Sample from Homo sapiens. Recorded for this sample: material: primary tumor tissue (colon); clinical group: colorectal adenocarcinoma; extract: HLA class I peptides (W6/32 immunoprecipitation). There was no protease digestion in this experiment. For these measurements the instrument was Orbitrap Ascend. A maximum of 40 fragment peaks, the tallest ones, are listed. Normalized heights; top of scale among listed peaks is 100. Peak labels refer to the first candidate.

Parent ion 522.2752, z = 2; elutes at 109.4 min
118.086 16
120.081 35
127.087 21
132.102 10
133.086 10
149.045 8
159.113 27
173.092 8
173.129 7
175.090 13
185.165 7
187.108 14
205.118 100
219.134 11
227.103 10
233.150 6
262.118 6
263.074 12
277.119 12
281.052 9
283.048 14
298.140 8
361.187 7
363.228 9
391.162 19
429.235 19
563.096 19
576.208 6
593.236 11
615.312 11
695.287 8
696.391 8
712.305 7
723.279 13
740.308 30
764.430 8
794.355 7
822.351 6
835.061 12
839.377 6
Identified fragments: 120.08 Imm-F, 132.10 y1+, 173.09 a2+, 429.24 y4+, 615.31 b6+, 696.39 y7+
Putative IDs:
1. AEFPGLPEAL, 90%
Modifications: none
Monoisotopic mass: 1042.5335 Da
Explained intensity: 16%
Bond coverage: 3 of 9
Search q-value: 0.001
Protein: Tyrosine-protein kinase JAK3 (JAK3, P52333)
Residues: 330-339
Observed mass: 1042.536 Da
Stretches of unproven order: A1-F3, P4-L6, P7-A9